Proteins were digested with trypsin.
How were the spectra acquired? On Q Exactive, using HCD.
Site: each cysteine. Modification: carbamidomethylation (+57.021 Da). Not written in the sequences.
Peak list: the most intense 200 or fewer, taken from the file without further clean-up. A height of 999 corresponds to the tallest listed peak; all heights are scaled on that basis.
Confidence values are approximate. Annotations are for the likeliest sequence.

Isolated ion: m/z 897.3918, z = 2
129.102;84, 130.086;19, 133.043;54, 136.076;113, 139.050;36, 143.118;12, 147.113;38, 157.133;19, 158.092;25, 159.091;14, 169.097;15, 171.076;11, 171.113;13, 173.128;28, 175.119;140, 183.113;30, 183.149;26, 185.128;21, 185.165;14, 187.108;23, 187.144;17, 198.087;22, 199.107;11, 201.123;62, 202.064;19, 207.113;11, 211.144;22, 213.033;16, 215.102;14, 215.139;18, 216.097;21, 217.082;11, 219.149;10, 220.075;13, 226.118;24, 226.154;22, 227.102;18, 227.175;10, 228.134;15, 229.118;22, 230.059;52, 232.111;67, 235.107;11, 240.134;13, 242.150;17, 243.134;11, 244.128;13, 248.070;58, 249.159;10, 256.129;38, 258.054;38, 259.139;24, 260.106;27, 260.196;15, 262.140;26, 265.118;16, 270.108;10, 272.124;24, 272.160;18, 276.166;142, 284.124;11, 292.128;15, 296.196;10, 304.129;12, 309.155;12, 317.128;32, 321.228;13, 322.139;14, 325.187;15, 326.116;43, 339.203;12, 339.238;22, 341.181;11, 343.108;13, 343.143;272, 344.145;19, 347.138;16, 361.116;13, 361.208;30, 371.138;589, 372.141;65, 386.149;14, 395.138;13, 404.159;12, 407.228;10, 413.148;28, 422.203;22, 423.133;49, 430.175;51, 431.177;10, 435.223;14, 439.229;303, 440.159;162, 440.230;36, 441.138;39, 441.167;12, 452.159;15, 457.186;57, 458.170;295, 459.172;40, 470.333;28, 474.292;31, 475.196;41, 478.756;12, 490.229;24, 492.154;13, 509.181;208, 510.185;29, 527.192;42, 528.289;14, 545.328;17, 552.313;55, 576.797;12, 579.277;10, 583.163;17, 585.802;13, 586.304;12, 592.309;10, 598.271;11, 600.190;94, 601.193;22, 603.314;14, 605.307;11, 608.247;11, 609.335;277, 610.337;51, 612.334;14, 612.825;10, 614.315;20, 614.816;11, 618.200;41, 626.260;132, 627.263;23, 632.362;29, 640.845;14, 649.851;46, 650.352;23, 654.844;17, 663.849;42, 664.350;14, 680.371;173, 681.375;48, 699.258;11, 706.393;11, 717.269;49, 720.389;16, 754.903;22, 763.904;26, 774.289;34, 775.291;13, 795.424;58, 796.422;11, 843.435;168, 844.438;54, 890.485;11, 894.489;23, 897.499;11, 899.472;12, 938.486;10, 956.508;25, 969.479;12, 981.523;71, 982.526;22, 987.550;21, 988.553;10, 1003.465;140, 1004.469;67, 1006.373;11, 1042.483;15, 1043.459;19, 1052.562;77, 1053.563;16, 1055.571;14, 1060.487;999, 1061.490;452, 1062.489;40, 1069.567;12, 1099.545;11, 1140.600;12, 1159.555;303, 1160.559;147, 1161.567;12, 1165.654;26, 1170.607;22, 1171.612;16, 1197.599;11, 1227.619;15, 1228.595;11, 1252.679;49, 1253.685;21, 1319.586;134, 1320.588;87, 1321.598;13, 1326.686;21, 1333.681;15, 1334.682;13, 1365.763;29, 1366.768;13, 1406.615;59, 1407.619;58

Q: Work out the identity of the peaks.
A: 175.119: y1 +R; 276.166: y2 +T; 439.229: y3 +Y; 552.313: y4 +L; 609.335: y5 +G; 680.371: y6 +A; 843.435: y7 +Y; 1003.465: y8 +C; 1060.487: y9 +G; 1159.555: y10 +V; 1319.586: y11 +C; 1406.615: y12 +S; 475.196: b4; 158.092: y1-NH3; 259.139: y2-NH3; 422.203: y3-NH3; 592.309: y5-NH3; 1042.483: y9-H2O; 1043.459: y9-NH3; 258.054: b2-NH3; 371.138: b3-NH3; 457.186: b4-H2O; 458.170: b4-NH3; 618.200: b5-NH3; 717.269: b6-NH3; 774.289: b7-NH3; 133.043: a1; 143.118: int(GL-CO); 171.113: int(GL); 173.128: int(LS-CO); 183.113: int(LS-H2O); 201.123: int(LS); 207.113: int(YA-CO); 220.075: int(SC-CO); 228.134: int(NL); 230.059: int(SC-H2O); 232.111: int(CV-CO); 235.107: int(YA); 242.150: int(AGL); 248.070: int(SC); 260.106: int(CV); 265.118: int(YT); 292.128: int(YAG); 317.128: int(CVG); 347.138: int(SCV); 395.138: int(CYA); 404.159: int(SCVG); 435.223: int(GLYT); 452.159: int(GCYA); 136.076: immonium Y; 372.141: b3-NH3 M+1; 440.230: y3 M+1; 459.172: b4-NH3 M+1; 610.337: y5 M+1; 681.375: y6 M+1; 775.291: b7-NH3 M+1; 844.438: y7 M+1; 1004.469: y8 M+1; 1061.490: y9 M+1; 1062.489: y9 M+2; 1160.559: y10 M+1; 1161.567: y10 M+2; 1320.588: y11 M+1; 1321.598: y11 M+2; 1407.619: y12 M+1

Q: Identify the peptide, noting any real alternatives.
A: CNLSCVGCYAGLYTR
Probability correct: 99%

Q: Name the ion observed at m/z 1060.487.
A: That peak, m/z 1060.487, is y9: the last 9 residues (GCYAGLYTR), charge 1+.

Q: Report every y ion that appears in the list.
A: y1, y2, y3, y4, y5, y6, y7, y8, y9, y10, y11 and y12.